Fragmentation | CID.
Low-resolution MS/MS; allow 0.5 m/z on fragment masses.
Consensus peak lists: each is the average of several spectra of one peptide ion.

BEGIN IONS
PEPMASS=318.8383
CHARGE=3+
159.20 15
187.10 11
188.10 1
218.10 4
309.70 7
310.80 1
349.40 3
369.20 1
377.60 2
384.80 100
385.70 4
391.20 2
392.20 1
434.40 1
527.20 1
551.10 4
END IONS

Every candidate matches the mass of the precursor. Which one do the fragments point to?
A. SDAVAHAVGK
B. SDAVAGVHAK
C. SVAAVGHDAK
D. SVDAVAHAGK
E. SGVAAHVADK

C = SVAAVGHDAK. Matched b and y ions: 2 for A, 3 for B, 7 for C, 3 for D and 1 for E.

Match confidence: very strong, 99%
Peak identities:
a2	159.20
b2	187.10
y2	218.10
y7^2+	349.40
y8^2+	384.80
y5	527.20